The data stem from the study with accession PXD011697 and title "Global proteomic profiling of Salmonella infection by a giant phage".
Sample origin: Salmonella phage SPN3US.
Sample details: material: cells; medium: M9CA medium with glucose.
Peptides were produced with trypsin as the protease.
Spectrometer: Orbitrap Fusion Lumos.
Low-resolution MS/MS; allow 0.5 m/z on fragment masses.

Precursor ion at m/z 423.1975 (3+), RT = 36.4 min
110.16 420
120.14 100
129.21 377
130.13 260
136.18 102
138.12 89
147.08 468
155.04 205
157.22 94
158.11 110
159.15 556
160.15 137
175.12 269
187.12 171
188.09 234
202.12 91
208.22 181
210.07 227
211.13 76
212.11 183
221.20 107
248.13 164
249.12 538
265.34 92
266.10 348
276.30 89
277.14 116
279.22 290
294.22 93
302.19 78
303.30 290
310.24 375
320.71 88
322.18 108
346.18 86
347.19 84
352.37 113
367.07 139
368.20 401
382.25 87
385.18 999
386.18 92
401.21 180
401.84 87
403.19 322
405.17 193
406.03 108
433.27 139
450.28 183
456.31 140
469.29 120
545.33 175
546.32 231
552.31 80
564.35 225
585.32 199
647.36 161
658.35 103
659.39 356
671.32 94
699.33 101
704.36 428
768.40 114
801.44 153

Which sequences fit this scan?
HQHPGM(+15.99)NFGAR (firm, 99%)

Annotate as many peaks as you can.
- 110.16: H immonium
- 120.14: F immonium
- 158.11: y1-17
- 175.12: y1
- 202.12: b3^2+
- 248.13: b2-18
- 249.12: b2-17
- 266.10: b2
- 279.22: b5^2+
- 303.30: y3
- 403.19: b3
- 433.27: y8^2+ or y4-17
- 450.28: y4
- 564.35: y5
- 704.36: b6
- 768.40: y7